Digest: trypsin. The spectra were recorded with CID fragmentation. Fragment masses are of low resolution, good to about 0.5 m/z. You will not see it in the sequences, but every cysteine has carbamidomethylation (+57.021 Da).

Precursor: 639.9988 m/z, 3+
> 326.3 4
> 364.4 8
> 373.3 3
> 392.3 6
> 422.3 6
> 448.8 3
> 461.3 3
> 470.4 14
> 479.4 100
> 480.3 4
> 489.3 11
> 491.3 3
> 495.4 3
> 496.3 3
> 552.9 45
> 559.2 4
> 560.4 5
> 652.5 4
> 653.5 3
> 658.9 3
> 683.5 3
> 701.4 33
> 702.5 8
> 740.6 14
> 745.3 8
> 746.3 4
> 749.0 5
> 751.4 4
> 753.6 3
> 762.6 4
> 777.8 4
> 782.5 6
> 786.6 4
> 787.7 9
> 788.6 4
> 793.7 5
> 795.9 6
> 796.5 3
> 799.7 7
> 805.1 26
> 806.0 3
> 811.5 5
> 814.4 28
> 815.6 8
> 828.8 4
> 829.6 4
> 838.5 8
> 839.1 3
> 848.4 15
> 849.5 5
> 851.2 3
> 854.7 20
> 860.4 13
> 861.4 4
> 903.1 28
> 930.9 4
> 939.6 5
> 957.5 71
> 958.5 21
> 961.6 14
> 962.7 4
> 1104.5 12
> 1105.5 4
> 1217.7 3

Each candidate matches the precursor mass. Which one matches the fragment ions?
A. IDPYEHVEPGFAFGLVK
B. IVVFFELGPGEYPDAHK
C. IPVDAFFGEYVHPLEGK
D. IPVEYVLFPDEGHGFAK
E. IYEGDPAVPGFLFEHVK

Candidate D, IPVEYVLFPDEGHGFAK. The number of matched b and y ions is 7 for A, 3 for B, 5 for C, 21 for D and 4 for E.

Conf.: high
Fragment annotation: 479.4 is y9++ | 957.5 is y9 | 552.9 is y10++ | 701.4 is b6 | 814.4 is b7 | 903.1 is y16++ | 805.1 is y14++ | 958.5 is y9 isotope | 854.7 is y15++ | 961.6 is b8 | 740.6 is y13++ | 470.4 is y9-H2O++ | 860.4 is y8 | 1104.5 is y10 | 815.6 is b7 isotope | 745.3 is y7 | 702.5 is b6 isotope | 749.0 is b13++ | 861.4 is y8 isotope | 746.3 is y7 isotope | 962.7 is b8 isotope | 1105.5 is y10 isotope | 658.9 is y12++ | 683.5 is b6-H2O | 1217.7 is y11